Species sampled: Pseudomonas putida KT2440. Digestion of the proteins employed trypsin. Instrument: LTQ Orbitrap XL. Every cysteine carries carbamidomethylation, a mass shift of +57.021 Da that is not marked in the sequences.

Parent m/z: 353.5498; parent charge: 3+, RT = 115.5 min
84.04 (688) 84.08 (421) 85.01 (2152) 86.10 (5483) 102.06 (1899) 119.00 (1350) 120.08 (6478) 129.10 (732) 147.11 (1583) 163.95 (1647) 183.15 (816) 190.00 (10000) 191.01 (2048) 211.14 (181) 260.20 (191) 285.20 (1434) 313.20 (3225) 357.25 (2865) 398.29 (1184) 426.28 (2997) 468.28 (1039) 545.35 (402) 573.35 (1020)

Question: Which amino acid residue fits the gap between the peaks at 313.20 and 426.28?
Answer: Between the peaks lies a gap of 113.08, matching leucine or isoleucine (L/I), for which the residue mass is 113.08.

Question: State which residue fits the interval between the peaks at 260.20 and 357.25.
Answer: The gap equals 97.05 and corresponds to proline (P), which has a residue mass of 97.05.

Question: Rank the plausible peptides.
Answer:
1. RGVLFEPLK, 0.99

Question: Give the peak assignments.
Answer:
147.11,y1
260.20,y2
357.25,y3
313.20,b3
426.28,b4
573.35,b5
129.10,y1-H2O
468.28,y4-H2O
285.20,a3
398.29,a4
545.35,a5
183.15,internal PL-CO
211.14,internal PL
84.04,E-H2O immonium
84.08,K-NH3 immonium
86.10,L/I immonium
102.06,E immonium
120.08,F immonium

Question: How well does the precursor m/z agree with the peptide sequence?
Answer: The computed m/z is 353.5501; the error is therefore -0.8 ppm.

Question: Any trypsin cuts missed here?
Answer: After R1; 1 in total.